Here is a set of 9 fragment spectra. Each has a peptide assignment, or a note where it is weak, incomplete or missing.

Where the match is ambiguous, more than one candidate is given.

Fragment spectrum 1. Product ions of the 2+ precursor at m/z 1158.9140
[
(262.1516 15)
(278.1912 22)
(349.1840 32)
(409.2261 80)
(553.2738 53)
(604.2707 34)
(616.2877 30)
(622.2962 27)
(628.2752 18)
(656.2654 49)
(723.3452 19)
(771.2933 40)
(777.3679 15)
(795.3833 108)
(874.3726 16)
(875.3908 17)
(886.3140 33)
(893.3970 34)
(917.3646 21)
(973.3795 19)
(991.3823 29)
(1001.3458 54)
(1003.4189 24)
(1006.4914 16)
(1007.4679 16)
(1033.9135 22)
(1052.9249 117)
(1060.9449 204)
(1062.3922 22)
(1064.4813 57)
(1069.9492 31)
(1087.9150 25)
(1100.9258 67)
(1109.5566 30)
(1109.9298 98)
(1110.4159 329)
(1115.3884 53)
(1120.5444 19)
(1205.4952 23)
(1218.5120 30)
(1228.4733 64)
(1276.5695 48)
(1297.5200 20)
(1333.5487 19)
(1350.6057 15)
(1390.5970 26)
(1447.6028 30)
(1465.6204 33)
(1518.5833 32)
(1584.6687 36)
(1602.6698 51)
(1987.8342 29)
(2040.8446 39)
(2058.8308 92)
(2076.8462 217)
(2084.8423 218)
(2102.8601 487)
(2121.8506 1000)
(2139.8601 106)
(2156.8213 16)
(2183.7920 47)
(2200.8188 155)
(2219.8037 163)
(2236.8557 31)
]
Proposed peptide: DSTSQHDDDNIS(+79.97)TTS(+79.97)GFSSR
Probability correct: 55%
Runners-up: DSTSQHDDDNIST(+79.97)TS(+79.97)GFSSR (25%)
Positional isomers that this scan does not fully resolve.
Peaks accounted for under the best match:
262.15,y2
349.18,y3
553.27,y5
622.30,y6-98
656.27,b6
723.35,y7-98
771.29,b7
886.31,b8
991.38,y9-98
1001.35,b9
1109.93,prec-98^2+
1115.39,b10
1218.51,y11-98
1228.47,b11
1333.55,y12-98
2183.79,y19-18

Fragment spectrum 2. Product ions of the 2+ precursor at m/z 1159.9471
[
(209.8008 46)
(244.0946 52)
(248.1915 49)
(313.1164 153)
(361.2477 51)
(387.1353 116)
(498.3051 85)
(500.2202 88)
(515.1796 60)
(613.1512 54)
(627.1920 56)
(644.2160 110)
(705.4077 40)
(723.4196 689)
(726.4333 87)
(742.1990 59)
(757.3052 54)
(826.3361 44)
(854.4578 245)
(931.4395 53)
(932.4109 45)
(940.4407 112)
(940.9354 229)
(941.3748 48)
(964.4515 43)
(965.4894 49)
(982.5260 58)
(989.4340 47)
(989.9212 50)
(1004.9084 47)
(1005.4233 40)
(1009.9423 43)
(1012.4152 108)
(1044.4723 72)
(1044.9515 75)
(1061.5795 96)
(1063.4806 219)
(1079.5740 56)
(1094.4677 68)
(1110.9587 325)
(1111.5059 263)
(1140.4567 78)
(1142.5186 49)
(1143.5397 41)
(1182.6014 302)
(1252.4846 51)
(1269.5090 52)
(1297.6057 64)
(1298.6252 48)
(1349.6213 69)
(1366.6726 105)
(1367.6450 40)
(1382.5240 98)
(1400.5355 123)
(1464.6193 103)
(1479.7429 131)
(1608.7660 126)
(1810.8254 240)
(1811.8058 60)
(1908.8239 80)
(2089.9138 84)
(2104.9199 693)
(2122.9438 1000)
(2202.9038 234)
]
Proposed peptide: NES(+79.97)SDEIS(+79.97)DAEQMPQHTLK
Probability correct: 90%
Runners-up: NESS(+79.97)DEIS(+79.97)DAEQMPQHTLK (5%)
Positional isomers that this scan does not fully resolve.
Intensity explained: 40%
From protein: Chromodomain-helicase-DNA-binding protein 9 (CHD9, Q3L8U1)
Peaks accounted for under the best match:
244.09,b2
313.12,b3-98
361.25,y3
498.31,y4
515.18,b5-98
613.15,b5
644.22,b6-98
705.41,y6-18
723.42,y6
742.20,b6
757.31,b7-98
854.46,y7
965.49,y8-17
982.53,y8
989.43,y17-98^2+
1110.96,prec-98^2+
1182.60,y10
1297.61,y11
1366.67,y12-98
1464.62,y12
1479.74,y13-98
1608.77,y14-98
1810.83,y16-98
1908.82,y16

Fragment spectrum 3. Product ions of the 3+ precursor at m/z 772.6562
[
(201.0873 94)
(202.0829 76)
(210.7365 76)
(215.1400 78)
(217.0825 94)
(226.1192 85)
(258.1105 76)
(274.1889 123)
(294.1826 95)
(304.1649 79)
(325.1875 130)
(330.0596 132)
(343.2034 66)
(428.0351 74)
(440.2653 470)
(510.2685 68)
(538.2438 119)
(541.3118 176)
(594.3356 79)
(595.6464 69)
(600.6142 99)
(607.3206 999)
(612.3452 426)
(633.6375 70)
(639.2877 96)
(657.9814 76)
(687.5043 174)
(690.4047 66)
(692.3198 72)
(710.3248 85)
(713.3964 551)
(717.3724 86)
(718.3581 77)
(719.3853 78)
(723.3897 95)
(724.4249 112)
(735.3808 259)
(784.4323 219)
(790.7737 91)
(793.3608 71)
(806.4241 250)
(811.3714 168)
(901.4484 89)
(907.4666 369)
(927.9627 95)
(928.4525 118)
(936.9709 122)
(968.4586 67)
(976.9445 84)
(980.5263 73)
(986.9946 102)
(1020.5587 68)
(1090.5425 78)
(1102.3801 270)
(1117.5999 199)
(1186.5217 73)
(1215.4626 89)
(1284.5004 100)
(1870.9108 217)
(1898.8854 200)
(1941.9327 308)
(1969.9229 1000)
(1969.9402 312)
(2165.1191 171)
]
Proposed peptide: EAGLS(+79.97)QSHDDLSNATATPS(+79.97)VR
Probability correct: 70%
Runners-up: EAGLSQS(+79.97)HDDLSNATATPS(+79.97)VR (25%)
Positional isomers that this scan does not fully resolve.
From protein: Phospholipid transfer protein C2CD2L (C2CD2L, O14523)
Peaks accounted for under the best match:
201.09,b2
258.11,b3
274.19,y2
440.27,y4-98
538.24,y4
541.31,y5-98
607.32,y12-98^2+
612.35,y6-98
639.29,y5
692.32,y6-18
710.32,y6
713.40,y7-98
784.43,y8-98
793.36,y7-18
811.37,y7
1102.38,b10-18
1215.46,b11-18

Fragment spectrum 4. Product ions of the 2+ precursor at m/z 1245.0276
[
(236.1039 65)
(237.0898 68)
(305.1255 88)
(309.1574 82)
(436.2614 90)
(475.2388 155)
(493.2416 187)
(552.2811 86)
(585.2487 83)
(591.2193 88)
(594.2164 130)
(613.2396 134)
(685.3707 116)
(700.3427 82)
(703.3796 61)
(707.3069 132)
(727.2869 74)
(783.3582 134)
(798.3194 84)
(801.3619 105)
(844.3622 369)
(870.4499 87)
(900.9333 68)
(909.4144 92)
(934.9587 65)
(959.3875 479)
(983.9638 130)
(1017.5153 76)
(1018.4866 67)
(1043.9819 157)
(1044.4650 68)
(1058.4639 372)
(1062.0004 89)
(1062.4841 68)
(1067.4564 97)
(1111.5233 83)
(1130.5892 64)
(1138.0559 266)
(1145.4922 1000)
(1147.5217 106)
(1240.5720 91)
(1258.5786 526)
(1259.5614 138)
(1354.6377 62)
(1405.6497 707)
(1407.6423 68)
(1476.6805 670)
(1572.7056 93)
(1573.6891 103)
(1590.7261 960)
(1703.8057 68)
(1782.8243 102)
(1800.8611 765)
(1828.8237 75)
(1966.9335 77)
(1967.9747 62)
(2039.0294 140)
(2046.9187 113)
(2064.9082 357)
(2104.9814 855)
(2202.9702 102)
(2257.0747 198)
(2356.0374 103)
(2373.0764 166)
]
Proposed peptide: GISS(+79.97)PS(+79.97)PINAFLSVDHLGGGGESM
Probability correct: 85%
Runners-up: GIS(+79.97)SPS(+79.97)PINAFLSVDHLGGGGESM (10%)
Positional isomers that this scan does not fully resolve.
Intensity explained: 62%
From protein: Trinucleotide repeat-containing gene 6A protein (TNRC6A, Q8NDV7)
Peaks accounted for under the best match:
237.09,y2
591.22,b6-98
594.22,y7
707.31,y8
801.36,b8-98
844.36,y9
900.93,y18^2+
959.39,y10
983.96,y20-98^2+
1058.46,y11
1067.46,y21-98^2+
1145.49,y12
1240.57,y13-18
1258.58,y13
1405.65,y14
1476.68,y15
1572.71,y16-18
1573.69,y16-17
1590.73,y16
1703.81,y17
1782.82,y18-18
1800.86,y18
1966.93,y20-98
2046.92,y20-18
2064.91,y20

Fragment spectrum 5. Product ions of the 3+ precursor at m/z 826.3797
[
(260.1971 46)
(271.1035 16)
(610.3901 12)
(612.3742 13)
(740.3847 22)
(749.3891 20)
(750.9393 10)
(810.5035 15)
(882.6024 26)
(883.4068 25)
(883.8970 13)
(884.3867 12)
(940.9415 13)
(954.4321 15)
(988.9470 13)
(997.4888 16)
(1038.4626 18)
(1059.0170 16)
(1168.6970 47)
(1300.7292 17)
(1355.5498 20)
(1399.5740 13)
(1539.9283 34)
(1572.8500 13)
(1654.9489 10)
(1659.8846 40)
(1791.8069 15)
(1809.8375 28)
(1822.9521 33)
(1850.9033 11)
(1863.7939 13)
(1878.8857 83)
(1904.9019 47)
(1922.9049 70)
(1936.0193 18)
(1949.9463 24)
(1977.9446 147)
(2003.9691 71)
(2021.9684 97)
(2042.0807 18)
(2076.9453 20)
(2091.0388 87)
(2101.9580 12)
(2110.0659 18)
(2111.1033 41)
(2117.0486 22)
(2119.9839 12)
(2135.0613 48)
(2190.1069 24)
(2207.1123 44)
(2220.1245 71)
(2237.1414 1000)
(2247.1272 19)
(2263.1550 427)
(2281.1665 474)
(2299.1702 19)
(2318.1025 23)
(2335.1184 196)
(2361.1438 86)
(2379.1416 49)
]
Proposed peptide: T(+79.97)SS(+79.97)EEEDSRREEPSLLLVLK
Probability correct: 35%
Runners-up: T(+79.97)S(+79.97)SEEEDSRREEPSLLLVLK (30%); TS(+79.97)S(+79.97)EEEDSRREEPSLLLVLK (20%)
Positional isomers that this scan does not fully resolve.
From protein: Inositol hexakisphosphate and diphosphoinositol-pentakisphosphate kinase 2 (PPIP5K2, O43314)
Peaks accounted for under the best match:
260.20,y2
882.60,y8
1539.93,y13
1654.95,y14
2042.08,y17
2111.10,y18-98

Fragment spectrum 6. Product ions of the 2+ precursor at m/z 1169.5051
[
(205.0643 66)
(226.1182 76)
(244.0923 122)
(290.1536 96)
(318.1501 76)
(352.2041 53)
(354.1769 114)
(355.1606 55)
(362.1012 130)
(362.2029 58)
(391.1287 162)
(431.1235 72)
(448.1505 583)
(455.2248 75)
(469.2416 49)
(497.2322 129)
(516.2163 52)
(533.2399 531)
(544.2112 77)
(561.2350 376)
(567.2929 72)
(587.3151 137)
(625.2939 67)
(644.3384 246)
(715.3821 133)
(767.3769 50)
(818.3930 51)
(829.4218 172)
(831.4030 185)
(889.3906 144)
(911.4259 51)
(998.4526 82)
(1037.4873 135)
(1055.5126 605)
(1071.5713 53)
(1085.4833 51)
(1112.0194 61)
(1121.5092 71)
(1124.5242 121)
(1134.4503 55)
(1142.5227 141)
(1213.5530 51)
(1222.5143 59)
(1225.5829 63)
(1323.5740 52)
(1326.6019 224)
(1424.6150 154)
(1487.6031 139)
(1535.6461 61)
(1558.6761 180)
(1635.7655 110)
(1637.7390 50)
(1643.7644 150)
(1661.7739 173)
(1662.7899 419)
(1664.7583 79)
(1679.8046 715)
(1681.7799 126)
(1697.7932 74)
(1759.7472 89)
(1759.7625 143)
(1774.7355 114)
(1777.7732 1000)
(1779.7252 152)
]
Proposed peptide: NEM(+15.99)GIPQQTTS(+79.97)PENAGPQNTK
Probability correct: 99%
Intensity explained: 63%
From protein: Disks large-associated protein 5 (DLGAP5, Q15398)
Peaks accounted for:
205.06,int. M(+15.99)G
226.12,int. PQ
244.09,b2
318.15,int. M(+15.99)GI
354.18,int. PQQ
362.20,y3
391.13,b3
431.12,b4-17
448.15,b4
455.22,int. PQQT
533.24,a5
544.21,b5-17
561.24,b5
587.32,y5
644.34,y6
715.38,y7
829.42,y8
889.39,y16^2+
1037.49,y10-18
1055.51,y10
1124.52,y11-98
1222.51,y11
1225.58,y12-98
1323.57,y12
1424.62,y13
1535.65,y14-17
1679.80,y16-98
1759.76,y16-18
1777.77,y16

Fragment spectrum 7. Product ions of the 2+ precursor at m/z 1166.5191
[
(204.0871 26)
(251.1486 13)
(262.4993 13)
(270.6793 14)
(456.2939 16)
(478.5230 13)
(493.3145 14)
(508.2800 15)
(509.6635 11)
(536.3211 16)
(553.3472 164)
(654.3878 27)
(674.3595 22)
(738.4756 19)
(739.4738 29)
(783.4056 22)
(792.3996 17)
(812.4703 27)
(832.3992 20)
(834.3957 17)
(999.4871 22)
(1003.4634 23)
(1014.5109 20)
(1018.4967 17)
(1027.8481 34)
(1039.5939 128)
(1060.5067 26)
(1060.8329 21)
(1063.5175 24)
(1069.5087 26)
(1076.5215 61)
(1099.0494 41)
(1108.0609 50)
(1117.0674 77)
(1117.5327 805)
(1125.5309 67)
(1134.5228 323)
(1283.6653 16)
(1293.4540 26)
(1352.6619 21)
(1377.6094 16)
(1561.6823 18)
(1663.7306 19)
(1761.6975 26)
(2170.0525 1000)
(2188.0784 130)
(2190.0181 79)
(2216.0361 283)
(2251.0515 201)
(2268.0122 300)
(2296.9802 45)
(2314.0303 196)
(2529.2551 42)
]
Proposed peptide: YGTM(+15.99)AEGRS(+79.97)EDNLSATPPALR
Probability correct: 90%
Intensity explained: 34%
From protein: GTPase IMAP family member 5 (GIMAP5, Q96F15)
Peaks accounted for:
456.29,y4
536.32,y5-17
553.35,y5
654.39,y6
783.41,y15-98^2+
812.47,y8
832.40,y15^2+
1039.59,y10
1117.53,prec-98^2+
1134.52,prec-64^2+
1283.67,y12
1293.45,b11
1761.70,b16-18

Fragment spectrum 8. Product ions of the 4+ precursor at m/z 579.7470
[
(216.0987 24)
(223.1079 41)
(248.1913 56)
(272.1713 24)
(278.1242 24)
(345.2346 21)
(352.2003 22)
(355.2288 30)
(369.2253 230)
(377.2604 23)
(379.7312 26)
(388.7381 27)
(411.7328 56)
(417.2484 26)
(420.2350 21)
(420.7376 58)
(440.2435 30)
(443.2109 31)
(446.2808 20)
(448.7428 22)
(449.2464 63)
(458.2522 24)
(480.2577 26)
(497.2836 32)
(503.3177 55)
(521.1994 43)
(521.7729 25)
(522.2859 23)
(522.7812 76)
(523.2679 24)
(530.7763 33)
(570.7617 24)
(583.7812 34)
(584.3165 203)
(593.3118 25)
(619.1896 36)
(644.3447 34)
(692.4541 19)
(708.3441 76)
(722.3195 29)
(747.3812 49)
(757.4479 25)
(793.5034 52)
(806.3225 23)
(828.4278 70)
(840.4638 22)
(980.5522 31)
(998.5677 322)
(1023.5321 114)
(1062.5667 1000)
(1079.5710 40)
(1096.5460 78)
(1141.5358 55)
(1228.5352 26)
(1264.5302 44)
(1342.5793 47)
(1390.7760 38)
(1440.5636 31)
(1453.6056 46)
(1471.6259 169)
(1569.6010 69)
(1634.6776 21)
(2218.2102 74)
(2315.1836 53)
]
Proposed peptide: S(+79.97)HAENPTASHVDNEYSQPPR
Probability correct: 90%
Intensity explained: 24%
From protein: T-cell surface glycoprotein CD5 (CD5, P06127)
Peaks accounted for:
272.17,y2
278.12,b3-98
352.20,y3-17
369.23,y3
480.26,y4-17
497.28,y4
584.32,y5
619.19,b5
747.38,y6
1228.54,b12-98
1342.58,b13-98
1440.56,b13
1471.63,b14-98
1569.60,b14
1634.68,b15-98

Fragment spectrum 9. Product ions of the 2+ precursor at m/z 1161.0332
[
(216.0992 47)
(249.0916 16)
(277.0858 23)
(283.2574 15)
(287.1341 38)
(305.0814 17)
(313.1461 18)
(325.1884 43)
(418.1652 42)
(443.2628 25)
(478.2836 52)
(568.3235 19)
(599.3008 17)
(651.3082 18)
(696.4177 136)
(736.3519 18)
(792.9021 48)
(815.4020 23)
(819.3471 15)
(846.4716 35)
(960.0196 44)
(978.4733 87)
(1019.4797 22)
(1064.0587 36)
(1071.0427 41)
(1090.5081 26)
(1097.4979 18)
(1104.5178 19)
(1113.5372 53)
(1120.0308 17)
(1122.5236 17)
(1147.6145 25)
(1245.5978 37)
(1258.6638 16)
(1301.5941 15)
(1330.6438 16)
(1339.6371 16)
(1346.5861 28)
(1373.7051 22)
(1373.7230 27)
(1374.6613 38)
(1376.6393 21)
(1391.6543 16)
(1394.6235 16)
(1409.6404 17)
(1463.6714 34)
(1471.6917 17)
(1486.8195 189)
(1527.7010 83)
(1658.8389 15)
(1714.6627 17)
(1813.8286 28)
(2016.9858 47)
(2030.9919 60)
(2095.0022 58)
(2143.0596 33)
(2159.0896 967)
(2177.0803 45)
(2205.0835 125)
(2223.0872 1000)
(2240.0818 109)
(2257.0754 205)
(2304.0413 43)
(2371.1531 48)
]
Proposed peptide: (+42.01)-M(+15.99)DLFGDLPEPERS(+79.97)PRPAAGK
Probability correct: 90%
Intensity explained: 18%
From protein: Integrin-linked kinase-associated serine/threonine phosphatase 2C (ILKAP, Q9H0C8)
Peaks accounted for:
277.09,a2
305.08,b2
418.17,b3
443.26,y5
696.42,y7
736.35,y13^2+
792.90,y14^2+
960.02,y18-98^2+
1245.60,y11
1373.72,y13-98
1374.66,y12
1471.69,y13
1486.82,y14-98
1527.70,b13-98
1658.84,y16-98
2016.99,y18

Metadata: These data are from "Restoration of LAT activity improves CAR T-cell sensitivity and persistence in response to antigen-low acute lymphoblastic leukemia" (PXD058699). The sample originates from Homo sapiens. The study asks why CD22BBz CAR T-cells respond poorly to antigen-low leukemia, using SILAC phosphoproteomics. CD22BBz CAR Jurkat cells were co-incubated for 15 minutes with NALM6 cells expressing wild-type or low CD22. Heavy and light CAR-Jurkat cells were mixed per replicate, with label-flip in two of four replicates. Proteolysis was carried out with trypsin. The mass spectrometer was Q Exactive HF-X. Processing: isotope clusters collapsed and converted to charge 1; other peaks left as measured.